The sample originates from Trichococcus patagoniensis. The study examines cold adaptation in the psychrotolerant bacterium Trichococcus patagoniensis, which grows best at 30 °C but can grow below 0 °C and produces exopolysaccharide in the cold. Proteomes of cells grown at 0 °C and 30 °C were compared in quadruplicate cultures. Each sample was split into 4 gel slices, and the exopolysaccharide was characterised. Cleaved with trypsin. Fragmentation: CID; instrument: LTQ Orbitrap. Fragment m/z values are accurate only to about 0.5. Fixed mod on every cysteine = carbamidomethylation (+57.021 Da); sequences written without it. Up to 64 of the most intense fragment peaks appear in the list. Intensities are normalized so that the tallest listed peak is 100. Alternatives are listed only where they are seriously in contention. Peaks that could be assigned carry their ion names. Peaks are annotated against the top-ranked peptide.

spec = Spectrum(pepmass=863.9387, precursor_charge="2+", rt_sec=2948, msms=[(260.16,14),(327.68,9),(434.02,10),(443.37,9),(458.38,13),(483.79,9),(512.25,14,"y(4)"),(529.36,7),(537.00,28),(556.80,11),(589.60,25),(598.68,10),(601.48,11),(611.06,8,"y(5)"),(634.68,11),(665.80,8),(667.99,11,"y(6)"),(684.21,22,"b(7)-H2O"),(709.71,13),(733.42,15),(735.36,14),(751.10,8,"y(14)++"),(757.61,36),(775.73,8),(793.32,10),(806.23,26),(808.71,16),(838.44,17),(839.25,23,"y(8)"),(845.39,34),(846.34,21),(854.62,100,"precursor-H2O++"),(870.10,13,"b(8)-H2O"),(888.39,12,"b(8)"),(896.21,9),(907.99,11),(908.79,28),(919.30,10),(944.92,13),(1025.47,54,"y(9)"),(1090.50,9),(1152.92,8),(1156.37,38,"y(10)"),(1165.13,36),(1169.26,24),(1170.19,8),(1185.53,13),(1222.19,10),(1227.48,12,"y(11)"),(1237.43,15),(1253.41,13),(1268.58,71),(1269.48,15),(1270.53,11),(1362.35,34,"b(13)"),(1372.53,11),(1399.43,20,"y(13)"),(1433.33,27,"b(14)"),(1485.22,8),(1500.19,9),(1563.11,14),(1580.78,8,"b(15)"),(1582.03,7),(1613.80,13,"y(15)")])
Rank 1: LITDGAMWNGGVFAFK
Probability correct: 0.99
Alternatives: none found
Formula: C81H119N19O21S | Mass error: +4.6 ppm | Bond coverage: 13 of 15 | From protein: Mannose-1-phosphate guanylyltransferase (C8U37_10250, A0A2T5IQ47) | Residues: 183-198 | Residues whose order the peaks leave open: D4-G5, N9-G10